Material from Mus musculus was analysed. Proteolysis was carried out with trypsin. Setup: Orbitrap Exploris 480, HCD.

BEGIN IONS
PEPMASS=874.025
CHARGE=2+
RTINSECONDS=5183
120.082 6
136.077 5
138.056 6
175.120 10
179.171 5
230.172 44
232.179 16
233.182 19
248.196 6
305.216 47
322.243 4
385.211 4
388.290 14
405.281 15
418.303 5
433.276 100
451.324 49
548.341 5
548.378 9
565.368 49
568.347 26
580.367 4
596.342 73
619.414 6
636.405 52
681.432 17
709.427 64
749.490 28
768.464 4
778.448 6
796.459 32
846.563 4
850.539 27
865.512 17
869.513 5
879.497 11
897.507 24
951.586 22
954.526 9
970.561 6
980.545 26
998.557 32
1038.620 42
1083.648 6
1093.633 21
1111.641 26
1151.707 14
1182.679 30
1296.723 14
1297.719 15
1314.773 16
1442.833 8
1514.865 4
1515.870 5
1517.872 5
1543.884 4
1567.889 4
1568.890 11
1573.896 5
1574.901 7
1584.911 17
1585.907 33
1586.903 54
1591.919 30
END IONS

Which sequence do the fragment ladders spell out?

Precursor at m/z 874.025 and 2+, hence neutral mass 1746.035 Da.

y ladder as read from the C-terminus, with water plus a proton (19.018) as the base:
y1 451.324: +432.306 = K(+304.21)
y2 565.368: +114.044 = N
y3 636.405: +71.037 = A
y4 749.490: +113.085 = L/I
y5 850.539: +101.049 = T
y6 951.586: +101.047 = T
y7 1038.620: +87.034 = S
y8 1151.707: +113.087 = L/I
y9 1314.773: +163.066 = Y
Remainder from the last y ion to MH+: 432.27 = Q with the terminal +304.21

b series, read from the N-terminus, starting from a proton (1.007):
b1 433.276: +432.269 = Q with the terminal +304.21
b2 596.342: +163.066 = Y
b3 709.427: +113.085 = L/I
b4 796.459: +87.032 = S
b5 897.507: +101.048 = T
b6 998.557: +101.050 = T
b7 1111.641: +113.084 = L/I
b8 1182.679: +71.038 = A
b9 1296.723: +114.044 = N
From the end of the b ladder to the whole peptide (MH+, less water): 432.31 = K(+304.21)

Peptide: [+304.2071]-QYLSTTLANK[+304.2071] | calculated mass: 1746.017 Da. The mass differences alone cannot distinguish L from I.

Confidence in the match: 99%
Ion assignments: [(451.324, "y1"), (565.368, "y2"), (636.405, "y3"), (749.490, "y4"), (850.539, "y5"), (951.586, "y6"), (1038.620, "y7"), (1151.707, "y8"), (1314.773, "y9"), (433.276, "b1"), (596.342, "b2"), (709.427, "b3"), (796.459, "b4"), (897.507, "b5"), (998.557, "b6"), (1111.641, "b7"), (1182.679, "b8"), (1296.723, "b9"), (548.341, "y2-NH3"), (778.448, "b4-H2O"), (879.497, "b5-H2O"), (980.545, "b6-H2O"), (1093.633, "b7-H2O"), (405.281, "a1"), (568.347, "a2"), (681.432, "a3"), (768.464, "a4"), (869.513, "a5"), (970.561, "a6"), (1083.648, "a7"), (865.512, "p-NH3++"), (136.077, "imm(Y)"), (305.216, "whole tag"), (1297.719, "b9 M+1")]